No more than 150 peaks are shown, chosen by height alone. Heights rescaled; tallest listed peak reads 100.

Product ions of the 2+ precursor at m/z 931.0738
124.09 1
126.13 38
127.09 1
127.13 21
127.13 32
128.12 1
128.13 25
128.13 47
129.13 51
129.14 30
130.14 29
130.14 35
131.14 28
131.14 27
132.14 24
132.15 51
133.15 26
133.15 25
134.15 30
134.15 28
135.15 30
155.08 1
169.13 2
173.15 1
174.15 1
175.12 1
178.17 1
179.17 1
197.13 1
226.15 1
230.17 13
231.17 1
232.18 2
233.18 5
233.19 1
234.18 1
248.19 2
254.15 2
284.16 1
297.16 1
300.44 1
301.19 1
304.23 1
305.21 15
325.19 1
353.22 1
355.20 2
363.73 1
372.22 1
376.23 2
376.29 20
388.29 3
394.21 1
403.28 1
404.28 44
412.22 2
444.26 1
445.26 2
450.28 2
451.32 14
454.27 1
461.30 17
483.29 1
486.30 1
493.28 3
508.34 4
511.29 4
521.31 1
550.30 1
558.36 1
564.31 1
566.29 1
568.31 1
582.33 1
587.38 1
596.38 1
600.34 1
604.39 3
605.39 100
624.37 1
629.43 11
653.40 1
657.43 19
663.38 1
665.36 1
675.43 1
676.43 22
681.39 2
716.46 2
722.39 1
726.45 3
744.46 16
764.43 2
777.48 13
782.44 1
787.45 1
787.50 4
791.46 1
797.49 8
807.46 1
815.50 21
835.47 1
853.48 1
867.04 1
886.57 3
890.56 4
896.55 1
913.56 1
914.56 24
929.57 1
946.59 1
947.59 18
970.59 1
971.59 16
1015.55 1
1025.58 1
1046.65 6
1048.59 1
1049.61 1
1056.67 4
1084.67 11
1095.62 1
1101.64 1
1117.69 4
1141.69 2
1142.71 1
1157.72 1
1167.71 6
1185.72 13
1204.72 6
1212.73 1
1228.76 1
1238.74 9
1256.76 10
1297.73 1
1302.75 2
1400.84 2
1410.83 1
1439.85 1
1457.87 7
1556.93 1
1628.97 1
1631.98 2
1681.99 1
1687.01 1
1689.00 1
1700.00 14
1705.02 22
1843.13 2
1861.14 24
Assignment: [TMTpro]-VGPVSAVGLTAPGK[TMTpro]
Confidence: 0.99
Bond coverage: 13 of 13 | From protein: Tenascin-X (TNXB, P22105) | Measured neutral mass: 1860.133 Da | Residues the ladder does not order: none
Ions assigned: 126.13 (reporter) | 127.09 (internal GP-CO) | 127.13 (reporter) | 127.13 (reporter) | 128.12 (reporter) | 128.13 (reporter) | 128.13 (reporter) | 129.13 (reporter) | 129.14 (reporter) | 130.14 (reporter) | 130.14 (reporter) | 131.14 (reporter) | 131.14 (reporter) | 132.14 (reporter) | 132.15 (reporter) | 133.15 (reporter) | 133.15 (reporter) | 134.15 (reporter) | 134.15 (reporter) | 135.15 (reporter) | 155.08 (internal GP) | 169.13 (internal PV-CO) | 197.13 (internal PV) | 254.15 (internal GPV) | 284.16 (internal PVS) | 305.21 (tag ion) | 355.20 (internal PVSA) | 376.29 (a1) | 404.28 (b1) | 451.32 (y1) | 454.27 (internal PVSAV) | 461.30 (b2) | 508.34 (y2) | 511.29 (internal PVSAVG) | 558.36 (b3) | 587.38 (y3-H2O) | 605.39 (y3) | 629.43 (a4) | 657.43 (b4) | 676.43 (y4) | 716.46 (a5) | 726.45 (b5-H2O) | 744.46 (b5) | 777.48 (y5) | 787.50 (a6) | 797.49 (b6-H2O) | 815.50 (b6) | 886.57 (a7) | 890.56 (y6) | 896.55 (b7-H2O) | 914.56 (b7) | 947.59 (y7) | 971.59 (b8) | 1046.65 (y8) | 1056.67 (a9) | 1084.67 (b9) | 1117.69 (y9) | 1157.72 (a10) | 1167.71 (b10-H2O) | 1185.72 (b10) | 1204.72 (y10) | 1228.76 (a11) | 1238.74 (b11-H2O) | 1256.76 (b11) | 1400.84 (y12) | 1410.83 (b13) | 1439.85 (y13-H2O) | 1457.87 (y13) | 1861.14 (precursor)

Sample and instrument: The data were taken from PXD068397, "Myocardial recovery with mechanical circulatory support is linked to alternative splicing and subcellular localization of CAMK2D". Source organism: Homo sapiens. Proteolytic enzyme: trypsin. Instrument for these spectra: Q Exactive HF-X. Multiply charged fragments may be listed at their singly charged m/z, since the data were charge-deconvoluted.